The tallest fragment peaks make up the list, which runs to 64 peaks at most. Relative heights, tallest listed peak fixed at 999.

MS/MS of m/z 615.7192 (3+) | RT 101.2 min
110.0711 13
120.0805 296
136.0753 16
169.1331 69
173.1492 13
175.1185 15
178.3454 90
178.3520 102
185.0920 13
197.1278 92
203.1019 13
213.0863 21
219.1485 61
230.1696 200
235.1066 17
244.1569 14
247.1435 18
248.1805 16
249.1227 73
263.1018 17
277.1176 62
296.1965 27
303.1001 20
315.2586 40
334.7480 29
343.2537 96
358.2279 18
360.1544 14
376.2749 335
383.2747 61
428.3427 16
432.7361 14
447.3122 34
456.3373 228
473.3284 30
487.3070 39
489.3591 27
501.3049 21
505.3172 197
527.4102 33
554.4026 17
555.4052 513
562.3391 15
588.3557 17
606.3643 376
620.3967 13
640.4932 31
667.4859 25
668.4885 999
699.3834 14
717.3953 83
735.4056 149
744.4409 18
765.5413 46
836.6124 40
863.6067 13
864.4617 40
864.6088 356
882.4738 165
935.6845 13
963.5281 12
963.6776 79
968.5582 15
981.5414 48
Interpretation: [+229.1629]-ILVLPVVFETEK[+229.1629] - 99%
PTMs: a TMT 6/10/11-plex tag on the N-terminus and a TMT 6/10/11-plex tag on K12
Molecular formula: C83[13C]8H151N15[15N]2O22
Monoisotopic mass: 1844.1429 Da
Precursor error: -3.8 ppm
Backbone bonds with an ion: 11 of 11
Measured neutral mass: 1844.136 Da
Termini: one end was not made by the enzyme
Order taken from the database: none
Explained peaks: imm F = 120.0805, PV-CO internal = 169.1331, PV internal = 197.1278, VF-CO internal = 219.1485, tag ion = 230.1696, y2-H2O++ = 244.1569, VF internal = 247.1435, FE-CO internal = 249.1227, FE internal = 277.1176, PVV internal = 296.1965, a1+ = 315.2586, b1+ = 343.2537, y1+ = 376.2749, a2+ = 428.3427, y5-H2O++ = 432.7361, b2+ = 456.3373, y2-H2O+ = 487.3070, y2+ = 505.3172, a3+ = 527.4102, b3+ = 555.4052, y3-H2O+ = 588.3557, y3+ = 606.3643, a4+ = 640.4932, b4+ = 668.4885, y4-H2O+ = 717.3953, y4+ = 735.4056, b5+ = 765.5413, a6+ = 836.6124, y5-H2O+ = 864.4617, b6+ = 864.6088, y5+ = 882.4738, a7+ = 935.6845, y6-H2O+ = 963.5281, b7+ = 963.6776, y6+ = 981.5414

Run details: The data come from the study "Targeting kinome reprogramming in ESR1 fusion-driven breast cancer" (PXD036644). Organisms in this study: Homo sapiens and Mus musculus. The sample was digested using trypsin. Instrument and fragmentation method: LTQ Orbitrap, HCD.